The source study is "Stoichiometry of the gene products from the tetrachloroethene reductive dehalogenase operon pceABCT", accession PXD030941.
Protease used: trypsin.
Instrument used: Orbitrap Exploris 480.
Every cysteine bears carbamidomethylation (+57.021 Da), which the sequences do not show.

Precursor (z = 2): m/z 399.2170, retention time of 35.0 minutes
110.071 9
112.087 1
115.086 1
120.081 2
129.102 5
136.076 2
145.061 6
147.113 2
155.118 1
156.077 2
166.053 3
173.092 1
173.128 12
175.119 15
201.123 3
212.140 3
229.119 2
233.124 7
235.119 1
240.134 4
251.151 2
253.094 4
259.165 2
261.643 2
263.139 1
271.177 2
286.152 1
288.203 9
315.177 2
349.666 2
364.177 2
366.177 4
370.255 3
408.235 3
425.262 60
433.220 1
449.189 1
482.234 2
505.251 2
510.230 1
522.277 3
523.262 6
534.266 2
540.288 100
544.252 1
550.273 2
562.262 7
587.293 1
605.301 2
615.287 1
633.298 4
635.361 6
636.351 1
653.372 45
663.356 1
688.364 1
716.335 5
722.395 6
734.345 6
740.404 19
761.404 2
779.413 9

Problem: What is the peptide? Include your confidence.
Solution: GSIDHLR
Est. probability: 99%

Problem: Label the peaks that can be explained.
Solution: y1 = 175.119; y2 = 288.203; y3 = 425.262; y4 = 540.288; y5 = 653.372; y6 = 740.404; b2 = 145.061; b5 = 510.230; y2-NH3 = 271.177; y3-NH3 = 408.235; y4-H2O = 522.277; y4-NH3 = 523.262; y4-H2O²⁺ = 261.643; y5-H2O = 635.361; y5-NH3 = 636.351; y6-H2O = 722.395; b3-H2O = 240.134; b6-H2O = 605.301; a5 = 482.234; internal-SI-CO = 173.128; internal-SI = 201.123; internal-ID = 229.119; internal-HL = 251.151; internal-DH = 253.094; internal-IDH = 366.177; imm H = 110.071; imm R-NH3 = 112.087

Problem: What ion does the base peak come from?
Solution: The ion observed at m/z 540.288 is y4. It represents the last 4 residues (DHLR), charge 1+.

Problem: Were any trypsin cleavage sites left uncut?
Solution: Zero.